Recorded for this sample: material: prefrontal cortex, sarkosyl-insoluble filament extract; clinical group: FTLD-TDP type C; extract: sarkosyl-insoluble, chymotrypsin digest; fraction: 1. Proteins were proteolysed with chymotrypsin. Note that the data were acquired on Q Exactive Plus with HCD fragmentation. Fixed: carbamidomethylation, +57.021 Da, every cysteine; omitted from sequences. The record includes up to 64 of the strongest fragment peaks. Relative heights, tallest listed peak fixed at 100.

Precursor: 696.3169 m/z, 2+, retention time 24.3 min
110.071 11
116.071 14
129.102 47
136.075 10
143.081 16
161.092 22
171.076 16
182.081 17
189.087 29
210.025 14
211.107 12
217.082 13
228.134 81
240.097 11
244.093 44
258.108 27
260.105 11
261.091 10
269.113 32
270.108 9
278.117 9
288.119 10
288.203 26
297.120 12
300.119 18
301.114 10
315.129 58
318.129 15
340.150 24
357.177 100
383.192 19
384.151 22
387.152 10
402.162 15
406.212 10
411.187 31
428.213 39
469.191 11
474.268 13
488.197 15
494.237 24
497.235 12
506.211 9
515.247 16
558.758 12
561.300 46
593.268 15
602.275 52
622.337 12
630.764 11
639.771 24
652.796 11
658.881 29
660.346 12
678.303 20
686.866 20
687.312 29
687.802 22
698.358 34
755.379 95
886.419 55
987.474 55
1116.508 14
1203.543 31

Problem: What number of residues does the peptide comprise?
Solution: Number of residues: 13.

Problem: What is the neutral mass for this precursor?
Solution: Multiplying (m/z − 1.00728) by 2 gives a neutral mass of 1390.619 Da.

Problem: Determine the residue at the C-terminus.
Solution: L/I, that is, leucine or isoleucine.

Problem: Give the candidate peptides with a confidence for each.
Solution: STSETMGHSADRL 99%

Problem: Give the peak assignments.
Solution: 288.203: y2, 474.268: y4, 561.300: y5, 698.358: y6, 755.379: y7, 886.419: y8, 987.474: y9, 494.237: y9^2+, 1116.508: y10, 558.758: y10^2+, 1203.543: y11, 602.275: y11^2+, 652.796: y12^2+, 189.087: b2, 506.211: b5, 630.764: b12^2+, 593.268: y11-H2O^2+, 171.076: b2-H2O, 258.108: b3-H2O, 387.152: b4-H2O, 488.197: b5-H2O, 161.092: a2, 687.312: prec-H2O^2+, 687.802: prec-NH3^2+, 217.082: internal-SE, 300.119: internal-TSE-H2O, 318.129: internal-TSE, 110.071: immonium H